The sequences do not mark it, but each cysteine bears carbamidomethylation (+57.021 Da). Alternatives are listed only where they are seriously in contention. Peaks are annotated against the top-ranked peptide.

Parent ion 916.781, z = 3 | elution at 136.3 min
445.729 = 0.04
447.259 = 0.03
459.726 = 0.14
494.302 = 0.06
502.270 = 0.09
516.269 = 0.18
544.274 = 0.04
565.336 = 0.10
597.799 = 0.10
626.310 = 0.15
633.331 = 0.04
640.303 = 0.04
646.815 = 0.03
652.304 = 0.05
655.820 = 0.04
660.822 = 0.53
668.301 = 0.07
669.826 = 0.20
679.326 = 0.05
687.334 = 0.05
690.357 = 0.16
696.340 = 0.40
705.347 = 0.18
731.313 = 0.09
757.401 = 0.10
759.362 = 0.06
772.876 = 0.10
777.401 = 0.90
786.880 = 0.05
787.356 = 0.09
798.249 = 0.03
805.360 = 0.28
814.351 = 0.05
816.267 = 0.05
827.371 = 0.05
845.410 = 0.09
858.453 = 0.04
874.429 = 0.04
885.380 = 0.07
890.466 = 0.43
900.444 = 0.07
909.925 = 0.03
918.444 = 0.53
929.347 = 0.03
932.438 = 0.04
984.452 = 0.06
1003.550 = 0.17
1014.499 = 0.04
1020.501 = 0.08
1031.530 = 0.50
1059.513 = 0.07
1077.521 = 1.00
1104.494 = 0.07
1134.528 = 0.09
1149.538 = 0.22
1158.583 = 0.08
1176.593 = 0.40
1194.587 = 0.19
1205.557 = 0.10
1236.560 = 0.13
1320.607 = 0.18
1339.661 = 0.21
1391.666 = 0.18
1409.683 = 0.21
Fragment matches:
y4+ 494.30
y5+ 565.34
y9+ 1020.50
y10+ 1077.52
y11+ 1176.59
y12+ 1339.66
b6+ 668.30
b7+ 805.36
b8+ 918.44
b8++ 459.73
b9+ 1031.53
b9++ 516.27
b10+ 1194.59
b10++ 597.80
b11++ 626.31
b12++ 669.83
b13+ 1409.68
b13++ 705.35
b14++ 786.88
y8-NH3+ 874.43
y10-H2O+ 1059.51
y11-H2O+ 1158.58
b7-H2O+ 787.36
b9-NH3+ 1014.50
b12-H2O++ 660.82
b13-H2O+ 1391.67
b13-H2O++ 696.34
a6+ 640.30
int(LIYG) 447.26
int(PDAFI) 544.27
Putative IDs: {"SVTENHHLIYGSAYVGENPDAFISK": "about even", "SVTENHHLIYGSAYVGENPDAFLSK": "about even"}

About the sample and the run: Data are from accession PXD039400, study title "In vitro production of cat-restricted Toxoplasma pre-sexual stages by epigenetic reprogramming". The study covers Homo sapiens and Toxoplasma gondii RH. Experimental condition: strain: RH AP2XII-1 mAID / AP2XI-2 mAID; material: infected human foreskin fibroblast cells; genotype: AP2XII-1 and AP2XI-2 conditional double knockdown (auxin-inducible degron); treatment: indole-3-acetic acid (AP2 depletion); time: 48 h; medium: DMEM with 10% fetal bovine serum. The proteins underwent trypsin digestion. The instrument in this experiment was Q Exactive HF.